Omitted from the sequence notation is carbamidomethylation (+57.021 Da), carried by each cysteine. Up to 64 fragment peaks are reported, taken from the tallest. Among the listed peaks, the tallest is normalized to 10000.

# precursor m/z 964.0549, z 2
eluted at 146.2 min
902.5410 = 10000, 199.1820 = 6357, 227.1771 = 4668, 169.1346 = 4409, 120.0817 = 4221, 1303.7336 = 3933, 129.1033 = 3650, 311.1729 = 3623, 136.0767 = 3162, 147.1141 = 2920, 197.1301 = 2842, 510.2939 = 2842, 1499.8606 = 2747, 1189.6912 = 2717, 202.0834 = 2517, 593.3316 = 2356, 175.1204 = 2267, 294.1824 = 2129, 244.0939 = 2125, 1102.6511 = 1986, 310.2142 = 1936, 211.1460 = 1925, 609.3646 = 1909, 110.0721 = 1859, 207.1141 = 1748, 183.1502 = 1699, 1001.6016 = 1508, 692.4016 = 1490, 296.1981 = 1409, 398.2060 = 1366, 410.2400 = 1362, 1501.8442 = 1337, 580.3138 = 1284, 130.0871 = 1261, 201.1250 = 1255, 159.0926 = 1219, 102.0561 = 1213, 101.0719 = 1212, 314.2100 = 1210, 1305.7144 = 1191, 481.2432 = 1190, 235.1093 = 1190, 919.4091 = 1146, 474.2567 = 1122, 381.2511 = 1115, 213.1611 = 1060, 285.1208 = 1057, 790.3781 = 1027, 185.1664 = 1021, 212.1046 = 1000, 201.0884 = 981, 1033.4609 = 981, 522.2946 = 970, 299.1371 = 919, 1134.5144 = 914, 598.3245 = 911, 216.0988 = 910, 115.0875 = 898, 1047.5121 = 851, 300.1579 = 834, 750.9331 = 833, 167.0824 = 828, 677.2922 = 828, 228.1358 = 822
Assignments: y1 = 147.11, y2 = 294.18, y4 = 522.29, y5 = 593.33, y6 = 692.40, y8 = 902.54, y9 = 1001.60, y10 = 1102.65, y11 = 1189.69, y12 = 1303.73, y14 = 1499.86, b2 = 227.18, b3 = 314.21, y1-H2O = 129.10, y1-NH3 = 130.09, b3-H2O = 296.20, b4-H2O = 410.24, a2 = 199.18, PV-CO internal = 169.13, PI-CO internal = 183.15, IV-CO internal = 185.17, PV internal = 197.13, AE internal = 201.09, IS internal = 201.13, SN internal = 202.08, PI internal = 211.15, NP internal = 212.10, IV internal = 213.16, SNP internal = 299.14, VAE internal = 300.16, VPI internal = 310.21, NPV internal = 311.17, PIVA internal = 381.25, SNPV internal = 398.21, PIVAE internal = 510.29, PVNSTV internal = 598.32, PIVAEV internal = 609.36, imm E = 102.06, imm F = 120.08
Interpretation: IISNPVNSTVPIVAEVFK [99%]
PTMs: none
Mass error: +6.6 ppm
Share of listed intensity explained: 74%
Termini: one end was not made by the enzyme
Order taken from the database: P5-V6, P11-I12, E15-V16

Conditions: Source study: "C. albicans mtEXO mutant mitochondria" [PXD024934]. Species: Candida albicans. Recorded for this sample: material: isolated mitochondria; extract: FASP trypsin digest. Protease: trypsin. Precursors were fragmented using HCD; instrument: LTQ Orbitrap Elite.